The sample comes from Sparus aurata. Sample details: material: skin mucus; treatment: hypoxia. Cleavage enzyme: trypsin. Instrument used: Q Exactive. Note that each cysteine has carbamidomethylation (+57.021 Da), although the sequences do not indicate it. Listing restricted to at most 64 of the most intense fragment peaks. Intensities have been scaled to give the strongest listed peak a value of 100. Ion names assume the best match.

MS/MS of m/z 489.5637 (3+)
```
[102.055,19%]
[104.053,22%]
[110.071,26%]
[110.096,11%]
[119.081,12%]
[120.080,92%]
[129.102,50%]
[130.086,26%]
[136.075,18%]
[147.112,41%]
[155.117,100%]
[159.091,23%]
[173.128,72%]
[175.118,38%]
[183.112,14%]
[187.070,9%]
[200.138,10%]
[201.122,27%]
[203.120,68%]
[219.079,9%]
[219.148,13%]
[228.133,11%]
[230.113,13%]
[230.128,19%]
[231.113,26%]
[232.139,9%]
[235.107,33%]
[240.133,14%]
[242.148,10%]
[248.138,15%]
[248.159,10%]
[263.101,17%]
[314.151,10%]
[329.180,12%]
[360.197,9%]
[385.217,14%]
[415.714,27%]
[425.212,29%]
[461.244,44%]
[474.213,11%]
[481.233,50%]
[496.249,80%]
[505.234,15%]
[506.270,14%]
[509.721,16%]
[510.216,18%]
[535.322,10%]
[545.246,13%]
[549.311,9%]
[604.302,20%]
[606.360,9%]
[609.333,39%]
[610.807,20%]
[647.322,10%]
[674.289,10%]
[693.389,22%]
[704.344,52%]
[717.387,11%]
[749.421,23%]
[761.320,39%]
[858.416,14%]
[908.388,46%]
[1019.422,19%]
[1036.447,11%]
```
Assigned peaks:
ion	m/z
imm E	102.055
imm M	104.053
imm H	110.071
imm F	120.080
y_1-18	129.102
y_1-17	130.086
y_1	147.112
a_2	203.120
b_2	231.113
y_2	248.159
internal SLQ	329.180
y_3	385.217
y_8-18^2+	509.721
y_8-17^2+	510.216
y_4	545.246
y_5	674.289
y_6	761.320
y_7	908.388
y_8-17	1019.422
y_8	1036.447
Sequence: VMSLQFSECHTK
Probability: 99%
Molecular formula: C62H99N17O20S2
Bond coverage: 9 of 11
Protein match: G3BP stress granule assembly factor 2b (G3BP2, A0A671WR87)
Location: 65-76
Protein's organism: Sparus aurata
Residues whose order the peaks leave open: V1-M2, S3-L4